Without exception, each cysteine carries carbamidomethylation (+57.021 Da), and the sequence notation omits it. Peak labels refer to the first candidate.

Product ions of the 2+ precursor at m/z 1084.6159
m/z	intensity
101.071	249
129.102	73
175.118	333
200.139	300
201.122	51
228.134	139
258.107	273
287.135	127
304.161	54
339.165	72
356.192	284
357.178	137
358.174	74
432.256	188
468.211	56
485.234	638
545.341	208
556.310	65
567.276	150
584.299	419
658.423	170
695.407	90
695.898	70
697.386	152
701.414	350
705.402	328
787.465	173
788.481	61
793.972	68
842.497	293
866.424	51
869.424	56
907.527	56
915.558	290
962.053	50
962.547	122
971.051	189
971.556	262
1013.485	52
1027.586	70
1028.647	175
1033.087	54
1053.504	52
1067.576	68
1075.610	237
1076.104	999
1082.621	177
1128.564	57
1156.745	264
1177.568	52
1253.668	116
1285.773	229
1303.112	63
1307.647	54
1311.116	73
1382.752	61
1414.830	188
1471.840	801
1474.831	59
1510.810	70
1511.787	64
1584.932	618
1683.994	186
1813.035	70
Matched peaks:
* 101.07 = immonium Q
* 175.12 = y1
* 200.14 = a2
* 228.13 = b2
* 258.11 = int(QE)
* 287.14 = y2-NH3
* 304.16 = y2
* 339.17 = b3-NH3
* 356.19 = b3
* 357.18 = int(QEV)
* 432.26 = y3
* 468.21 = b4-NH3
* 485.23 = b4
* 545.34 = y4
* 556.31 = a5
* 567.28 = b5-NH3
* 584.30 = b5
* 658.42 = y5
* 697.39 = b6
* 787.47 = y6
* 842.50 = y14 2+
* 866.42 = b8-NH3
* 915.56 = y7
* 962.05 = y16-H2O 2+
* 962.55 = y16-NH3 2+
* 971.05 = y16 2+
* 971.56 = y16 2+ iso1
* 1027.59 = y17 2+
* 1028.65 = y8
* 1075.61 = precursor-H2O 2+
* 1076.10 = precursor-NH3 2+
* 1156.75 = y9
* 1253.67 = b11
* 1285.77 = y10
* 1414.83 = y11
* 1471.84 = y12
* 1510.81 = b13
* 1584.93 = y13
* 1683.99 = y14
* 1813.04 = y15
Putative peptide: NLQEVLGEEKLKEILKER
Assignment confidence: 99%
Monoisotopic mass: 2167.2212 Da | Protein: Tyrosine--tRNA ligase, cytoplasmic (YARS1, P54577)

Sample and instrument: Source species: Homo sapiens. Sample conditions: extract: whole proteome; method: triplex SILAC (light/medium/heavy), basic reversed-phase fractionation, Q Exactive; silac mix: light lenalidomide 1 uM, medium lenalidomide 10 uM, heavy DMSO; fraction: 14. Proteolysis: trypsin. The peptide ions were fragmented by HCD.